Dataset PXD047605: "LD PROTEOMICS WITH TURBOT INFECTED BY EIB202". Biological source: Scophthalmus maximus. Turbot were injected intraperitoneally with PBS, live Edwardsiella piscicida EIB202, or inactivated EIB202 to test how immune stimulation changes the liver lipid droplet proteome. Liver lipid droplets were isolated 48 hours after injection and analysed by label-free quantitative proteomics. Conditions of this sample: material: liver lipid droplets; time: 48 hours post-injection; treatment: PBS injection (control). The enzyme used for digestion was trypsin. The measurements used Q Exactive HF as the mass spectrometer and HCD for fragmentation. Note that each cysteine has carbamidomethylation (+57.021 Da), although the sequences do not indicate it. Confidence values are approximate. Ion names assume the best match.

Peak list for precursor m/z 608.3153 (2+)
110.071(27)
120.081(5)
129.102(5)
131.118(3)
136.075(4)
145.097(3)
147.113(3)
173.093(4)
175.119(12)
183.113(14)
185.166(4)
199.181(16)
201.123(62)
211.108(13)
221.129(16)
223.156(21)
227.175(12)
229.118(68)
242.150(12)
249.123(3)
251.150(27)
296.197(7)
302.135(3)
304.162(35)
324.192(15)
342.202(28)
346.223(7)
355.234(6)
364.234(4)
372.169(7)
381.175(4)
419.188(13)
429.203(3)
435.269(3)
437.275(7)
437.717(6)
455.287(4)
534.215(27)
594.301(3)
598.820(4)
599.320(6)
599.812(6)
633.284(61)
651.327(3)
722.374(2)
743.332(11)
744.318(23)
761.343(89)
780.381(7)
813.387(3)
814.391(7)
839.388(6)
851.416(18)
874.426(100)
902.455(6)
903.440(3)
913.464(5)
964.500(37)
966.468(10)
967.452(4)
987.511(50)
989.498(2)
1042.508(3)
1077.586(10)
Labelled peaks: y1 at 175.12; y2 at 304.16; y3 at 419.19; y4 at 534.22; y5 at 633.28; y6 at 761.34; y6(2+) at 381.18; y7 at 874.43; y7(2+) at 437.72; y8 at 987.51; b2 at 229.12; b3 at 342.20; b4 at 455.29; y6-18 at 743.33; y6-17 at 744.32; y6-18(2+) at 372.17; y7-17(2+) at 429.20; b2-18 at 211.11; b3-18 at 324.19; b4-18 at 437.28; a2 at 201.12; int. LL-28 at 199.18; int. LL at 227.18; int. LQ at 242.15; int. LLQ at 355.23
Peptide: EVLLQVDDER
Chance of being right: 50%
Could also be: EVILQVDDER (50%)
These differ only by I and L, which have the same mass.